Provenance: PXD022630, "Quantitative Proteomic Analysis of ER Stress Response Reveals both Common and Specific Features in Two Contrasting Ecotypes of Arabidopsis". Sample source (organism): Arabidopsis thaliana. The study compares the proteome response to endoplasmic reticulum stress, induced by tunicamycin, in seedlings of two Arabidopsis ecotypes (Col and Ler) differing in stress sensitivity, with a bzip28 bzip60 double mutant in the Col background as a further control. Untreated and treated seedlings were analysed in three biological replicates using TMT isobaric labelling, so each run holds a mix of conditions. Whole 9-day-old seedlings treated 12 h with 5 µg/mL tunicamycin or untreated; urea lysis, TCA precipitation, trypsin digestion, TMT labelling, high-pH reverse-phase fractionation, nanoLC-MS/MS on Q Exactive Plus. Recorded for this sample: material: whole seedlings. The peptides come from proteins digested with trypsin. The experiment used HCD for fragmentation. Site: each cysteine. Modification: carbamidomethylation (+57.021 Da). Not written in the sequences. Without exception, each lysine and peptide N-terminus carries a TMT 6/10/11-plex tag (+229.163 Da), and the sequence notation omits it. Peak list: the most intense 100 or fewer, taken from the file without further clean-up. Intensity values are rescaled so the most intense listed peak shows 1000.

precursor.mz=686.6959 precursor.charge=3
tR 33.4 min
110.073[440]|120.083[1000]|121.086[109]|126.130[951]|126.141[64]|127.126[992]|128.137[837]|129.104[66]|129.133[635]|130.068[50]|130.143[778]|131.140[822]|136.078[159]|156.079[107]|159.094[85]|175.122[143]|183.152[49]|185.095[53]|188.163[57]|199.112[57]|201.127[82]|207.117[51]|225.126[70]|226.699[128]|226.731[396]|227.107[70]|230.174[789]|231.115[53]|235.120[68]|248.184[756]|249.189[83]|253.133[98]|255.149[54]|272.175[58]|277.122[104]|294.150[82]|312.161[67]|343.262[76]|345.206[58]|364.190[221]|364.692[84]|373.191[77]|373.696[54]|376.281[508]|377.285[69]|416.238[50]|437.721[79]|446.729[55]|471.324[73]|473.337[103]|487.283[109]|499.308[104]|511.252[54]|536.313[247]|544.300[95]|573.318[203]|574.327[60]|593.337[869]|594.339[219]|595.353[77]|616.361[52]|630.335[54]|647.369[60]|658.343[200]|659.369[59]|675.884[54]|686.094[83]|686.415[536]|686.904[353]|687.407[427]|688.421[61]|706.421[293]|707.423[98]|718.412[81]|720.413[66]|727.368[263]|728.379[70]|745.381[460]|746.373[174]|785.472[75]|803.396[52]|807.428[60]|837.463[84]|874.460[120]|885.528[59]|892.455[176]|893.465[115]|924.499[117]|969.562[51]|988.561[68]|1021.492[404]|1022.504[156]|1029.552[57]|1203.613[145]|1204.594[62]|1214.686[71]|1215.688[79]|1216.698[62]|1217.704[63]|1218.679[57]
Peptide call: DAAGNSFELSMIGCK - very strong
Elemental formula: C82[13C]8H146N20[15N]2O28S2
Calculated monoisotopic mass: 2057.0327 Da
Precursor error: +16.1 ppm
Backbone bonds with an ion: 14 of 14
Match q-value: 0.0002
Stretches of unproven order: none
Matched peaks: imm F at 120.083; imm F isotope at 121.086; reporter at 126.130; reporter at 127.126; reporter at 128.137; reporter at 129.133; reporter at 130.143; reporter at 131.140; int. LS at 201.127; intact tag at 230.174; int. FE at 277.122; b1+ at 345.206; y1+ at 376.281; y1+ isotope at 377.285; b2+ at 416.238; b3+ at 487.283; y2+ at 536.313; b4+ at 544.300; y3+ at 593.337; y3+ isotope at 594.339; y3+ 2nd isotope at 595.353; b5+ at 658.343; y4-H2O+ at 688.421; y4+ at 706.421; y4+ isotope at 707.423; b6-H2O+ at 727.368; b6-H2O+ isotope at 728.379; b6+ at 745.381; b6+ isotope at 746.373; y5+ at 837.463; b7+ at 892.455; b7+ isotope at 893.465; y6+ at 924.499; b8+ at 1021.492; b8+ isotope at 1022.504; b10-H2O+ at 1203.613; b10-NH3+ at 1204.594